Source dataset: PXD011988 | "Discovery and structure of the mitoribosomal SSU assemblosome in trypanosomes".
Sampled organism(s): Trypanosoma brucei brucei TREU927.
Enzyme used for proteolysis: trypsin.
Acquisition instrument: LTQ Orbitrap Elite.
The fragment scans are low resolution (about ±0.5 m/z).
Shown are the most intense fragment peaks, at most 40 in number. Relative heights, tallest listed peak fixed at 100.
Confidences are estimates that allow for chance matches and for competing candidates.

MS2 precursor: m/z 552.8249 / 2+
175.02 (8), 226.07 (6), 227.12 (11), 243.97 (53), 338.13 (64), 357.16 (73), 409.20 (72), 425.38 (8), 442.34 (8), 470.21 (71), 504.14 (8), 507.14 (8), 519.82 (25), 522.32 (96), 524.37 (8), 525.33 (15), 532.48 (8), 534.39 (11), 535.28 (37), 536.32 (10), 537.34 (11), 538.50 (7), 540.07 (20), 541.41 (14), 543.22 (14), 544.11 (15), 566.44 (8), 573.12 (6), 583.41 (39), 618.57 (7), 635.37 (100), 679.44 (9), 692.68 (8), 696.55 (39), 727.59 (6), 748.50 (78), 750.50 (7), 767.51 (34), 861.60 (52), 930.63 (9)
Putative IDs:
1) DQLLLLAYR | 99%
Chemical formula: C51H85N13O14
From protein: Uncharacterized protein (Tb03.48K5.770, Q582N7)
Protein's organism: Trypanosoma brucei
Precursor neutral mass: 1103.635 Da
Order not shown by the fragments: D1-Q2
Interpreted peaks:
  635.37 y5
  522.32 y4
  748.50 y6
  357.16 b3
  409.20 y3
  470.21 b4
  338.13 y2
  243.97 b2
  861.60 y7
  583.41 b5
  696.55 b6
  767.51 b7
  544.11 parent-H2O²⁺
  227.12 b2-NH3
  930.63 b8
  679.44 b6-NH3
  442.34 a4
  566.44 b5-NH3
  175.02 y1
  750.50 b7-NH3
  226.07 b2-H2O